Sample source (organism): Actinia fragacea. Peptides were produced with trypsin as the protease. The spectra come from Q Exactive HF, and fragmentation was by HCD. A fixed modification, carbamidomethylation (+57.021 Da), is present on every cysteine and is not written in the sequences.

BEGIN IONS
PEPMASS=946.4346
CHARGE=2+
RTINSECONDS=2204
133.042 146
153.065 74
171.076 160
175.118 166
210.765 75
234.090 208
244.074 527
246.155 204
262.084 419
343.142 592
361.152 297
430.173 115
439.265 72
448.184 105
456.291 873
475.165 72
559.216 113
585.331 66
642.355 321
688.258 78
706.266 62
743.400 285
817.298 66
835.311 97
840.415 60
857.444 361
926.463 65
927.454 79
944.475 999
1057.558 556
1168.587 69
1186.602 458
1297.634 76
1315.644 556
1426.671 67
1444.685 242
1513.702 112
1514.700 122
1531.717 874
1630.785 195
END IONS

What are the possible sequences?
CTVSEEELSNTGEPIAR [0.99]

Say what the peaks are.
y9 = 944.475, y14 = 1531.717, y4 = 456.291, b3-H2O = 343.142, y10 = 1057.558, y12 = 1315.644, b2-H2O = 244.074, y11 = 1186.602, b2 = 262.084, y8 = 857.444, y6 = 642.355, b3 = 361.152, y7 = 743.400, y13 = 1444.685, a2 = 234.090, y2 = 246.155, y15 = 1630.785, y1 = 175.118, a1 = 133.042, y14-NH3 = 1514.700, b4-H2O = 430.173, b5-H2O = 559.216, y14-H2O = 1513.702, b4 = 448.184, b7 = 835.311, y9-NH3 = 927.454, b6-H2O = 688.258, y12-H2O = 1297.634, y4-NH3 = 439.265, internal SEEE = 475.165, y11-H2O = 1168.587, y13-H2O = 1426.671, b7-H2O = 817.298, y5 = 585.331, y9-H2O = 926.463, b6 = 706.266, y8-NH3 = 840.415

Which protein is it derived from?
Lethal(2) giant larvae protein homolog 1-like isoform X1 (LOC116296285, A0A6P8I5D4, Actinia tenebrosa), residues 620 to 636.